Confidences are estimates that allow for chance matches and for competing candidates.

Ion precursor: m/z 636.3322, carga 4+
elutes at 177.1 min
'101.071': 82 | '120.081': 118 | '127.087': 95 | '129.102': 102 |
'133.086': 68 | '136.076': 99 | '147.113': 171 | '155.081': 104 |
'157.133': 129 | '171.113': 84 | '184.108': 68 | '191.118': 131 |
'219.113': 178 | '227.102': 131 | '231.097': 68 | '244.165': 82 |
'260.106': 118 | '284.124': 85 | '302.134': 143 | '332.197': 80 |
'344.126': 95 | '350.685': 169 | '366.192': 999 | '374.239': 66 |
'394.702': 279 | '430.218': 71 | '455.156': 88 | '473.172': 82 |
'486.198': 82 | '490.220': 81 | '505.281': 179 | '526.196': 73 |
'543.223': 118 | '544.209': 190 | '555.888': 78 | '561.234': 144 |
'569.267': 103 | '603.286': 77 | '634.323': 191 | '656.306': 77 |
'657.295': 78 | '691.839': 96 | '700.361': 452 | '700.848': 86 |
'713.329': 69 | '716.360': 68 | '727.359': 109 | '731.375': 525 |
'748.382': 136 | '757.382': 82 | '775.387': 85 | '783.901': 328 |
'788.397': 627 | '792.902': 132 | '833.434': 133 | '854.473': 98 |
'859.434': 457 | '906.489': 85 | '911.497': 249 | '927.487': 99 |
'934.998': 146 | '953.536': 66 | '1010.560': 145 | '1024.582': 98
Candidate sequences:
1. QMTEAIGPSTIRDLAVAGPEMQVK: near certain
Chemical formula: C108H184N30O36S2 | Monoisotopic mass: 2541.2931 Da | From protein: Major vault protein (MVP, Q14764) | Residues: 797-820 | Precursor neutral mass: 2541.300 Da
Fragment assignments:
'101.071': 82 (a_1) | '120.081': 118 (n/a) | '127.087': 95 (internal-GP-CO) | '129.102': 102 (y_1-H2O) |
'133.086': 68 (n/a) | '136.076': 99 (n/a) | '147.113': 171 (y_1) | '155.081': 104 (internal-GP) |
'157.133': 129 (n/a) | '171.113': 84 (internal-IG) | '184.108': 68 (n/a) | '191.118': 131 (n/a) |
'219.113': 178 (n/a) | '227.102': 131 (internal-PE) | '231.097': 68 (internal-TE) | '244.165': 82 (n/a) |
'260.106': 118 (b_2) | '284.124': 85 (internal-GPE) | '302.134': 143 (internal-TEA) | '332.197': 80 (n/a) |
'344.126': 95 (b_3-NH3) | '350.685': 169 (n/a) | '366.192': 999 (y_6 2+) | '374.239': 66 (y_3) |
'394.702': 279 (y_7 2+) | '430.218': 71 (y_8 2+) | '455.156': 88 (n/a) | '473.172': 82 (b_4-NH3) |
'486.198': 82 (internal-PEMQ) | '490.220': 81 (n/a) | '505.281': 179 (y_4) | '526.196': 73 (n/a) |
'543.223': 118 (b_5-H2O) | '544.209': 190 (b_5-NH3) | '555.888': 78 (n/a) | '561.234': 144 (b_5) |
'569.267': 103 (n/a) | '603.286': 77 (n/a) | '634.323': 191 (y_5) | '656.306': 77 (b_6-H2O) |
'657.295': 78 (b_6-NH3) | '691.839': 96 (b_13-H2O 2+) | '700.361': 452 (n/a) | '700.848': 86 (b_13 2+) |
'713.329': 69 (b_7-H2O) | '716.360': 68 (n/a) | '727.359': 109 (n/a) | '731.375': 525 (y_6) |
'748.382': 136 (b_14-H2O 2+) | '757.382': 82 (b_14 2+) | '775.387': 85 (n/a) | '783.901': 328 (b_15-H2O 2+) |
'788.397': 627 (y_7) | '792.902': 132 (b_15 2+) | '833.434': 133 (b_16-H2O 2+) | '854.473': 98 (n/a) |
'859.434': 457 (y_8) | '906.489': 85 (y_17 2+) | '911.497': 249 (n/a) | '927.487': 99 (n/a) |
'934.998': 146 (y_18 2+) | '953.536': 66 (n/a) | '1010.560': 145 (n/a) | '1024.582': 98 (n/a)

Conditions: This sample is of Homo sapiens origin. Experimental condition: material: colorectal tissue, microdissected cells (FFPE); clinical group: adenoma. The enzyme used for digestion was trypsin. Method used for fragmentation: HCD.